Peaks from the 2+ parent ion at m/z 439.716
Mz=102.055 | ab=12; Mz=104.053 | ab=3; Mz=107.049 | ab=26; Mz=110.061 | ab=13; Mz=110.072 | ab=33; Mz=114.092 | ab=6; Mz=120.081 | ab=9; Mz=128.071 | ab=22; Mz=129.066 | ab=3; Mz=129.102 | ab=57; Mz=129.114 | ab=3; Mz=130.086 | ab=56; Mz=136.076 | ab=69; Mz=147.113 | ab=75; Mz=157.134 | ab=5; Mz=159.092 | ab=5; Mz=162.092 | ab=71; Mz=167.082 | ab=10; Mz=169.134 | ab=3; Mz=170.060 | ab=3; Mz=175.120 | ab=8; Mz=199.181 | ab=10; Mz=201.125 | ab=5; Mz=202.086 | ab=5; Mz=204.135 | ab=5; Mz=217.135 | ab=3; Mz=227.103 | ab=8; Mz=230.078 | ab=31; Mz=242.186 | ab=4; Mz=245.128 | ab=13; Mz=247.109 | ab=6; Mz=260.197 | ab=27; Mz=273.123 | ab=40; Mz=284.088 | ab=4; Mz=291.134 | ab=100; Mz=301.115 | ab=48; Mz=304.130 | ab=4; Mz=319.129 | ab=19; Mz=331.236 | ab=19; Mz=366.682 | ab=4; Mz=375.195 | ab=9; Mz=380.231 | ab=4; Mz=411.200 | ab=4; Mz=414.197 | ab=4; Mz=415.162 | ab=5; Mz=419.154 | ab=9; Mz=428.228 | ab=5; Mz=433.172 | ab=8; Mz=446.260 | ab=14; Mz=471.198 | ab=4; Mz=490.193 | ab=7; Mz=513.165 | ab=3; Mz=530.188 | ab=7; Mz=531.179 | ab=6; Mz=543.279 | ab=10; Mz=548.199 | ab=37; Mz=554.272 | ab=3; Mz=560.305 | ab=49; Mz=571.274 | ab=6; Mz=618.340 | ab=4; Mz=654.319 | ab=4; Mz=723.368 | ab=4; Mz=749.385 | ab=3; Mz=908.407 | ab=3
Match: [+26.0157]-EYNDALK - likely
Marked peaks: imm E = 102.055, a1 = 128.071, y1-H2O = 129.102, y1-NH3 = 130.086, imm Y = 136.076, y1 = 147.113, internal-ND = 230.078, y2-H2O = 242.186, y2 = 260.197, a2 = 291.134, b2-H2O = 301.115, b2 = 319.129, y3 = 331.236, internal-NDAL = 414.197, b3-H2O = 415.162, b3 = 433.172, y4 = 446.260, b4-H2O = 530.188, y5-NH3 = 543.279, b4 = 548.199, y5 = 560.305, y6 = 723.368

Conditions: The sample is from Bombyx mori. The sample: material: whole animal; time: egg, freshly laid (white); stage: egg. Digestion protease: trypsin. Acquisition: HCD on Orbitrap Exploris 480.